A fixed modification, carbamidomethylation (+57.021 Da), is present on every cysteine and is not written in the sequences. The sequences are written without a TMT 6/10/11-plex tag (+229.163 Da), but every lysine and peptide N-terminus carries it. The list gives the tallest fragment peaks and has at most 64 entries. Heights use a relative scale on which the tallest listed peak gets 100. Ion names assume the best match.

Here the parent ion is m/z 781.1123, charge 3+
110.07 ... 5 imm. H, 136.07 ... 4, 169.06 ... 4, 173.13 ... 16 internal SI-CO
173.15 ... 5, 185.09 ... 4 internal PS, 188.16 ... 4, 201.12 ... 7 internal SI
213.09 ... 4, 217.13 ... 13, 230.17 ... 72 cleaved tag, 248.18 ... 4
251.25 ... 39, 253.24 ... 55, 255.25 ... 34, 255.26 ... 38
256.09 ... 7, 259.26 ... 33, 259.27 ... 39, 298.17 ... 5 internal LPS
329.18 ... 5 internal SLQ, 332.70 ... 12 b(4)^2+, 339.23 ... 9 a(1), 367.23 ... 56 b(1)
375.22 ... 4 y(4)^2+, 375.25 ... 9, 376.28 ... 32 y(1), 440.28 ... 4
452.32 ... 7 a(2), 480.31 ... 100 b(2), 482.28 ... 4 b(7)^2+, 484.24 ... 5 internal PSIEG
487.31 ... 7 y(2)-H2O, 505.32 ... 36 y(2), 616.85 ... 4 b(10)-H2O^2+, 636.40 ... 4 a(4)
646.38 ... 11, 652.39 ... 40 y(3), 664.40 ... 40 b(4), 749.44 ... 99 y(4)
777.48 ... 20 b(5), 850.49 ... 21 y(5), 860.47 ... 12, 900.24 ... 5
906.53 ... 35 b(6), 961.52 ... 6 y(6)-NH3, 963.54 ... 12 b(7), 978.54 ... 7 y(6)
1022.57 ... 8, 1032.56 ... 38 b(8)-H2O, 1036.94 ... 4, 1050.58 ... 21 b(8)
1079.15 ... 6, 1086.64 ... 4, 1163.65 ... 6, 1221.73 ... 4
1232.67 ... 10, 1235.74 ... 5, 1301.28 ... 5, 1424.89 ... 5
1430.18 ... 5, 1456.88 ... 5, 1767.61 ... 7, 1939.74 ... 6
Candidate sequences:
1. HLPSIEGSLSLQTPFEK (high, 99%)
Chemical formula: C101[13C]8H175N23[15N]2O31 | Precursor neutral mass: 2340.315 Da | Order taken from the database: P3-S4, L9-L11

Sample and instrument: organism=Mytilus galloprovincialis. Peptides were produced with trypsin as the protease. What were the spectra measured on? LTQ Orbitrap Elite.